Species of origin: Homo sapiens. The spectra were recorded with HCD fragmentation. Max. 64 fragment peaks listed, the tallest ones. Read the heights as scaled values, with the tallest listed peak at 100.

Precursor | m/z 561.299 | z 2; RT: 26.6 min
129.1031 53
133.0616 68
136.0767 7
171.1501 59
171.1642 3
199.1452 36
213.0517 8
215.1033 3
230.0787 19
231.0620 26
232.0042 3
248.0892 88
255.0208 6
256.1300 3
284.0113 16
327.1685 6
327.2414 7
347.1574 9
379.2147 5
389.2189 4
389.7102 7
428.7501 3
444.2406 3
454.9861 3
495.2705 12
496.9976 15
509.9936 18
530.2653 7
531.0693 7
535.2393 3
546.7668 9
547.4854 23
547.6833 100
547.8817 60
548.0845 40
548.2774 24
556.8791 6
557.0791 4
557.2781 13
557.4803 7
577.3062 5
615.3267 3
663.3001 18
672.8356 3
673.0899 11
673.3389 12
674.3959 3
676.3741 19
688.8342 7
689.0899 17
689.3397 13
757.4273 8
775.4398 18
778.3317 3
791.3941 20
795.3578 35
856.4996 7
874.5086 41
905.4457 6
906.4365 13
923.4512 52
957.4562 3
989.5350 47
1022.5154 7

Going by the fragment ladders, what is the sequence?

Since the precursor at m/z 561.299 has charge 2+, its neutral mass is 1120.583 Da.

y ions in order from the C-terminus, measured from water plus a proton (19.018):
y1 133.0616: +114.0438 = N
y2 248.0892: +115.0276 = D
y3 347.1574: +99.0682 = V
y5 535.2393: +188.0819 = a gap that fits G + M, or S + T (order open)
y7 795.3578: +260.1185 = a gap that fits L/I + M(+15.99), or P + Y (order open)
y8 923.4512: +128.0934 = K
y9 1022.5154: +99.0642 = V
Step from the final y ion to the whole peptide (MH+): 99.08 = V

Beginning at a proton (1.007), read the b ions from the N-terminus:
b2 199.1452: +198.1379 = a gap consistent with V + V
b3 327.2414: +128.0962 = K
b? 674.3959: +347.1545 = a gap that this step does not resolve
b? 775.4398: +101.0439 = T
b? 874.5086: +99.0688 = V
b? 989.5350: +115.0264 = D
From the final b ion to the whole peptide (MH+ minus water): 114.05 = N

From b 674.3959, y 535.2393 and the neutral mass: 87.04 = S

The steps fix VVK[gap 260.1185]STVDN, where a mass stands for residues that they leave open.

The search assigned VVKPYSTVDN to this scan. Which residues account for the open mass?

PY accounts for the 260.1185 gap (calc. 260.116).
Whole peptide: calculated 1120.576 Da, measured 1120.583.

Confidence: high, 99%
Fragment annotation:
- 133.0616: y1
- 136.0767: imm Y
- 171.1501: a2
- 199.1452: b2
- 215.1033: int. VD
- 230.0787: y2-H2O
- 231.0620: y2-NH3
- 248.0892: y2
- 327.2414: b3
- 347.1574: y3
- 379.2147: b7-H2O 2+
- 389.2189: int. KPY
- 428.7501: b8-H2O 2+
- 495.2705: b9 2+
- 535.2393: y5
- 548.2774: int. PYSTV
- 663.3001: int. PYSTVD
- 674.3959: b6
- 757.4273: b7-H2O
- 775.4398: b7
- 778.3317: y7-NH3
- 795.3578: y7
- 856.4996: b8-H2O
- 874.5086: b8
- 905.4457: y8-H2O
- 923.4512: y8
- 989.5350: b9
- 1022.5154: y9